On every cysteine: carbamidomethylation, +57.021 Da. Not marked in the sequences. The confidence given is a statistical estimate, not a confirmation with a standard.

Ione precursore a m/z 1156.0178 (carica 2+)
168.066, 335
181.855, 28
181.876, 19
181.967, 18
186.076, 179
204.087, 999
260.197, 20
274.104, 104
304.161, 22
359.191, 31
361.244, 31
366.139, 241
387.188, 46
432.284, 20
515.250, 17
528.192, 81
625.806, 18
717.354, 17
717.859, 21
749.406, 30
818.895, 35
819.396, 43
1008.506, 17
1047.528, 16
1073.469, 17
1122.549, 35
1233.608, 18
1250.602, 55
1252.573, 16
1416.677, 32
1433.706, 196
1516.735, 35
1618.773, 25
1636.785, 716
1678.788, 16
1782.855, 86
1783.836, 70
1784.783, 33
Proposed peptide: SDAIQNCVN[+876.3223]ATLK at M+1 (probable, 90%)
Modified residues: an N-glycan of composition HexNAc2Hex2Fuc1 on N9
Elemental formula: C92H156N20O46S
Calculated monoisotopic mass: 2309.0203 Da
Bond coverage: 6 of 12
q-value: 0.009
Order taken from the database: S1-A3, N6-N9, L12-K13
Marked peaks:
m/z 168.066: ox HexNAc-2H2O
m/z 186.076: ox HexNAc-H2O
m/z 204.087: ox HexNAc
m/z 260.197: y2
m/z 274.104: b3
m/z 359.191: a4
m/z 361.244: y3
m/z 366.139: ox HexHexNAc
m/z 387.188: b4
m/z 432.284: y4
m/z 515.250: b5
m/z 528.192: ox Hex2HexNAc
m/z 717.354: Y0^2
m/z 717.859: Y0^2 M+1
m/z 818.895: Y1^2
m/z 819.396: Y1^2 M+1
m/z 1047.528: y9
m/z 1073.469: b10
m/z 1433.706: Y0
m/z 1636.785: Y1
m/z 1782.855: Y1+Fuc

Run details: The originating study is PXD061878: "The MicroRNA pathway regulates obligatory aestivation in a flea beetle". The sample under study is from Psylliodes chrysocephalus. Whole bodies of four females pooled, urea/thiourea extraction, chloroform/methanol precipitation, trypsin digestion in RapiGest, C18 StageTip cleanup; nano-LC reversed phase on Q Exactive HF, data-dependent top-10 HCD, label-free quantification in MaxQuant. Sample details: material: whole body, adult females (pool of 4). The protease used was trypsin. The fragmentation method was HCD.